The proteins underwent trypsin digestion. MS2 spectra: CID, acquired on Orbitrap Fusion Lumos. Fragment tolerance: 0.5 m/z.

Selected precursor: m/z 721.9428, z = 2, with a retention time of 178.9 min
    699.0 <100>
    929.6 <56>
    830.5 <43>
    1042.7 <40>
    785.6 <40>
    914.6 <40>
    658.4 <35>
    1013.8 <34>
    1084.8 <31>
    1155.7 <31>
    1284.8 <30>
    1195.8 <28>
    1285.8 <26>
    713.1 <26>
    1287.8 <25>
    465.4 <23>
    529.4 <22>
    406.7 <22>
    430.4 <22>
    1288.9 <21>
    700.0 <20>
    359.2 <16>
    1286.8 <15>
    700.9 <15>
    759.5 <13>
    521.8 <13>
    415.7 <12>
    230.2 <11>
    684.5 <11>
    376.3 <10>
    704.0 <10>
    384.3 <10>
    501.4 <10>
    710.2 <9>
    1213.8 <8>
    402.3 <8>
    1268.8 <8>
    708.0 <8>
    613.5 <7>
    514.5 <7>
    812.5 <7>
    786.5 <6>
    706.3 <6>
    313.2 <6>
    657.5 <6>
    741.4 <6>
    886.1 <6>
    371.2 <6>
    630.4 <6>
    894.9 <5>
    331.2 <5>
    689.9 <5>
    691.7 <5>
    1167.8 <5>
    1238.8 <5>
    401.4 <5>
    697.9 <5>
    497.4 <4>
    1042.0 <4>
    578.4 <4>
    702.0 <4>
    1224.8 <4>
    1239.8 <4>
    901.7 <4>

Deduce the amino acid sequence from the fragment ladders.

Precursor: m/z 721.9428; charge: 2+; neutral mass: 1441.871 Da.

The y ladder begins at 19.018 (water plus a proton) and is read from the C-terminus:
y? 401.4: +382.4 = unidentified residues
y? 514.5: +113.1 = L/I
y? 613.5: +99.0 = V
y? 684.5: +71.0 = A
y? 785.6: +101.1 = T
y? 914.6: +129.0 = E
y? 1013.8: +99.2 = V
y? 1084.8: +71.0 = A
Remainder from the last y ion to MH+: 358.1 = tentatively E, after taking off the terminal +229.16

The b series goes from the N-terminus, and its starting value is a proton (1.007):
b1 359.2: +358.2 = tentatively E, after taking off the terminal +229.16
b2 430.4: +71.2 = A
b3 529.4: +99.0 = V
b4 658.4: +129.0 = E
b5 759.5: +101.1 = T
b6 830.5: +71.0 = A
b7 929.6: +99.1 = V
b8 1042.7: +113.1 = L/I
b9 1155.7: +113.0 = L/I
b10 1268.8: +113.1 = L/I
Delta (MH+ - H2O - last b): 156.1 = R

Result: <358.2>AVETAVLLLR, incomplete where a mass is shown. Any L could be I.

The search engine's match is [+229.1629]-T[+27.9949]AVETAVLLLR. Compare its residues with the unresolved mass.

[+229.1629]-T[+27.9949] weighs 358.206, for the gap of 358.2.
Total: 1441.871 Da calculated, 1441.871 Da from the precursor.

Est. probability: 0.90
Annotated peaks: 331.2 (a1), 359.2 (b1), 384.3 (y3-NH3 or y7-H2O²⁺), 401.4 (y3), 402.3 (a2), 430.4 (b2), 497.4 (y4-NH3), 501.4 (a3), 514.5 (y4), 529.4 (b3), 613.5 (y5), 630.4 (a4), 658.4 (b4), 684.5 (y6), 713.1 (parent-H2O²⁺), 741.4 (b5-H2O), 759.5 (b5), 785.6 (y7), 786.5 (y7 13C), 812.5 (b6-H2O), 830.5 (b6), 901.7 (a7), 914.6 (y8), 929.6 (b7), 1013.8 (y9), 1042.7 (b8), 1084.8 (y10), 1155.7 (b9), 1268.8 (b10)